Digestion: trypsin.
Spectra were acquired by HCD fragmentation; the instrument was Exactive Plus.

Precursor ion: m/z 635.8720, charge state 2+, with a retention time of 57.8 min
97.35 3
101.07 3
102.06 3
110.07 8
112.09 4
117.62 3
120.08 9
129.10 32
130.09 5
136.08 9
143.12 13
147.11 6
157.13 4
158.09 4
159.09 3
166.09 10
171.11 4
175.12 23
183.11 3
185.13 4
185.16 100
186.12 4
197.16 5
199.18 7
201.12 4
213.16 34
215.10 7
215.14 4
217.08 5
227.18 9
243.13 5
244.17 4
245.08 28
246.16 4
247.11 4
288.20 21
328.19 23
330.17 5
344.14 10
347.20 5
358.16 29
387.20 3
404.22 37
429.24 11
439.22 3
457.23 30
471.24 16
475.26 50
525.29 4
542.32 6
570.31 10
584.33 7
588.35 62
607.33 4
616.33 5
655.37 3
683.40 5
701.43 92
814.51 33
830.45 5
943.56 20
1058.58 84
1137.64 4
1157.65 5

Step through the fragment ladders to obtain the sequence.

The precursor at m/z 635.8720 with charge 2+ has a neutral mass of 1269.729 Da.

y series from the C-terminal end, starting value H2O + H+ (19.018):
y1 175.12: +156.10 = R
y2 246.16: +71.04 = A
y3 347.20: +101.04 = T
y4 404.22: +57.02 = G
y5 475.26: +71.04 = A
y6 588.35: +113.09 = L/I
y7 701.43: +113.08 = L/I
y8 814.51: +113.08 = L/I
y9 943.56: +129.05 = E
y10 1058.58: +115.02 = D
y11 1157.65: +99.07 = V
Remainder from the last y ion to MH+: 113.09 = L/I

Beginning at a proton (1.007), read the b ions from the N-terminus:
b2 213.16: +212.15 = a gap (could be L/I + V, in either order)
b3 328.19: +115.03 = D
b4 457.23: +129.04 = E
b5 570.31: +113.08 = L/I
b6 683.40: +113.09 = L/I

The peptide matched here is LVDEILLAGTAR; its mass is calculated as 1269.729 Da. These steps cannot tell L from I.

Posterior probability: 99%
Assignments:
102.06 → imm E
112.09 → imm R-NH3
157.13 → int LA-CO
158.09 → y1-NH3
175.12 → y1
185.13 → int LA
185.16 → a2
199.18 → int IL-CO
213.16 → b2
215.10 → int VD
215.14 → int EI-CO
217.08 → int DE-CO
227.18 → int IL
243.13 → int EI
245.08 → int DE
246.16 → y2
328.19 → b3
344.14 → int VDE
347.20 → y3
358.16 → int DEI
387.20 → y4-NH3
404.22 → y4
429.24 → a4
439.22 → b4-H2O
457.23 → b4
471.24 → int DEIL
475.26 → y5
570.31 → b5
588.35 → y6
683.40 → b6
701.43 → y7
814.51 → y8
943.56 → y9
1058.58 → y10
1157.65 → y11